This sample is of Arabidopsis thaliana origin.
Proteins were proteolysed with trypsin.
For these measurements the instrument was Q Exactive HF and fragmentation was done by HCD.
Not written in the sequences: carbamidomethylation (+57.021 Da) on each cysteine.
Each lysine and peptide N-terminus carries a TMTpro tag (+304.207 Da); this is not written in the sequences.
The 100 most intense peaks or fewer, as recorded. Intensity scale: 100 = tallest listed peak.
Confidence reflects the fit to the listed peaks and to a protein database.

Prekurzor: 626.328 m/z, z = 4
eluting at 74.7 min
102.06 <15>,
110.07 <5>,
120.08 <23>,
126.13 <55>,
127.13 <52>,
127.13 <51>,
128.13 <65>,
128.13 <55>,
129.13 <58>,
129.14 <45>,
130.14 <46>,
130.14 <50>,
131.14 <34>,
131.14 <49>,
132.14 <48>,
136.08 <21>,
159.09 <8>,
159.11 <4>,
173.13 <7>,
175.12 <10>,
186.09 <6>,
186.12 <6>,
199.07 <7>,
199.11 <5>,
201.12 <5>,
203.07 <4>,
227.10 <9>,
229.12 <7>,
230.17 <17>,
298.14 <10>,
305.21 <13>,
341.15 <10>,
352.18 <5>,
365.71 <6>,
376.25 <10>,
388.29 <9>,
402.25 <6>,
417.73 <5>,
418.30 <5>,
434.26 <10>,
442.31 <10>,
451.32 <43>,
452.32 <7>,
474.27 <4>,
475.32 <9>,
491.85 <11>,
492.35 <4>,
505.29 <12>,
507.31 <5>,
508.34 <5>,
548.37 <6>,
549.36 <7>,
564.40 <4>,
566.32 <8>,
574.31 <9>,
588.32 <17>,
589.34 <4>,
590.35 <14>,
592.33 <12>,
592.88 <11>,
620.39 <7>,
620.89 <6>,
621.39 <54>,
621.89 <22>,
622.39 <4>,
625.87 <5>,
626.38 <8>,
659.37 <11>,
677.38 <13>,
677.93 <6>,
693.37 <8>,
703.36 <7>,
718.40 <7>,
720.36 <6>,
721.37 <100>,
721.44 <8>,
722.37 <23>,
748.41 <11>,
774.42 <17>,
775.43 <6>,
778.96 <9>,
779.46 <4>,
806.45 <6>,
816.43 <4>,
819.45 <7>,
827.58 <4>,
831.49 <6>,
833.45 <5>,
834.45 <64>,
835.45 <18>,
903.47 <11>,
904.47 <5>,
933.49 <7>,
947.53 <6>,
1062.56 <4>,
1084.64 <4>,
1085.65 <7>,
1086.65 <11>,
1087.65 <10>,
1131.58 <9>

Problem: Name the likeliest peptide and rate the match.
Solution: AVDSAANVQPENVESVWNLR - confident, 99%

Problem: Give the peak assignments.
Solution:
  175.12 y(1)
  402.25 y(3)
  588.32 y(4)
  774.42 y(6)
  903.47 y(7)
  376.25 b(1)
  475.32 b(2)
  590.35 b(3)
  677.38 b(4)
  748.41 b(5)
  819.45 b(6)
  933.49 b(7)
  659.37 b(4)-H2O
  102.06 imm E
  159.09 imm W
  305.21 tag ion
  126.13 reporter ion
  127.13 reporter ion
  127.13 reporter ion
  128.13 reporter ion
  128.13 reporter ion
  129.13 reporter ion
  129.14 reporter ion
  130.14 reporter ion
  130.14 reporter ion
  131.14 reporter ion
  131.14 reporter ion
  132.14 reporter ion
  775.43 y(6) isotope
  904.47 y(7) isotope
Apparently also in the isolation window: EASELIDSIGSDVKK, charge 4, m/z 626.62; its peaks: y(1) 451.32, b(2) 505.29, b(3) 592.33, b(4) 721.37, b(5) 834.45, b(6) 947.53, b(7) 1062.56